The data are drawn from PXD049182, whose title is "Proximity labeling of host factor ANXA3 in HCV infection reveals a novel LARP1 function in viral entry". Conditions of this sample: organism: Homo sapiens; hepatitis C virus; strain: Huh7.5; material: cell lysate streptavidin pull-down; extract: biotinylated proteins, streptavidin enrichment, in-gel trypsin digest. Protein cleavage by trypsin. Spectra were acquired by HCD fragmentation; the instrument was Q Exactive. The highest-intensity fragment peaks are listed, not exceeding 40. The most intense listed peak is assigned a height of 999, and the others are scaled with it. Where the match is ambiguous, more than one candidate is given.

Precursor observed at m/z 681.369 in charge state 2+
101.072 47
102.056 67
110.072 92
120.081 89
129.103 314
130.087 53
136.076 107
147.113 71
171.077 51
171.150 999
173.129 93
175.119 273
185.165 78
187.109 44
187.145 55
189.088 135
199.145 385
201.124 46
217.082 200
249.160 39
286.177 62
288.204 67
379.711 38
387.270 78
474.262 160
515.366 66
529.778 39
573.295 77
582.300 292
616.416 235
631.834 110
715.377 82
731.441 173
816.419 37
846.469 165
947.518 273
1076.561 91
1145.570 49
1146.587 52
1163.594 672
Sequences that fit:
1. VVSETN[Deamidated]DTKVLR 99%
Modifications: deamidation on N6
Bond coverage: 11 of 11
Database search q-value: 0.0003
Protein match: Keratin, type I cytoskeletal 18 (KRT18, P05783)
Residues whose order the peaks leave open: none
Peaks accounted for: Imm-E 102.056; a2 171.150; y1 175.119; int VS 187.109; int SE-CO 189.088; b2 199.145; int SE 217.082; b3 286.177; y2 288.204; y3 387.270; y8++ 474.262; y4 515.366; y9-H2O++ 529.778; y10-H2O++ 573.295; y10++ 582.300; y5 616.416; y11++ 631.834; y6 731.441; y7 846.469; y8 947.518; y9 1076.561; y10 1163.594